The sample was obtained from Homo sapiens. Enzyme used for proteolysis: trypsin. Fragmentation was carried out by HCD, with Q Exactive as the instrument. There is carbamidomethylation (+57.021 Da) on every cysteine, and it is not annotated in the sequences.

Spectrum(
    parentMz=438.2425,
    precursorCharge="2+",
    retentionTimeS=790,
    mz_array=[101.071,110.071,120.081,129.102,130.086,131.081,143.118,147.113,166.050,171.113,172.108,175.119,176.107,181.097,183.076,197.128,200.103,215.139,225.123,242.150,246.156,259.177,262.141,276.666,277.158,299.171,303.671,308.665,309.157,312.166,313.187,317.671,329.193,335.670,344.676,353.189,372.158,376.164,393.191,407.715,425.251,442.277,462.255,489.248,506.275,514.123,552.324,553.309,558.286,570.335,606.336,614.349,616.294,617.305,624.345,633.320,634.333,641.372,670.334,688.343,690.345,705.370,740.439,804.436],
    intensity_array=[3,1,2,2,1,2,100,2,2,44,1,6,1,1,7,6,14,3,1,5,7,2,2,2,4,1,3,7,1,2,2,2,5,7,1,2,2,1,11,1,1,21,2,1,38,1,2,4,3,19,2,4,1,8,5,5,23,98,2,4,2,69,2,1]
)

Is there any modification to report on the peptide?
Yes. What should be reported: oxidation on M6.

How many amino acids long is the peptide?
Residues: 8.

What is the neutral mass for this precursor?
874.470 Da, found by subtracting 1.00728 from the m/z and multiplying the difference by 2.

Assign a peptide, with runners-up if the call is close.
AVAQLM(ox)AR
Estimated probability: 99%
Other candidates: none close

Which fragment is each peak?
mz,ion
101.071,Imm-Q
143.118,a2+
171.113,b2+
172.108,int. AQ-CO
175.119,y1+
200.103,int. AQ
242.150,b3+
246.156,y2+
299.171,int. VAQ
309.157,y5-NH3++
313.187,int. AQL
317.671,y5++
329.193,y3-CH4SO+
344.676,y6-NH3++
353.189,y6++
376.164,y3-NH3+
393.191,y3+
442.277,y4-CH4SO+
489.248,y4-NH3+
506.275,y4+
570.335,y5-CH4SO+
617.305,y5-NH3+
634.333,y5+
641.372,y6-CH4SO+
688.343,y6-NH3+
705.370,y6+
740.439,y7-CH4SO+
804.436,y7+

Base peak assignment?
m/z 143.118 is a2+: the first 2 residues (AV), charge 1+, minus CO.

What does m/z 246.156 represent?
Assignment for m/z 246.156: y2+, i.e. the last 2 residues (AR), charge 1+.

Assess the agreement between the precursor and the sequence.
With a calculated m/z of 438.2420, the error comes to +1.1 ppm.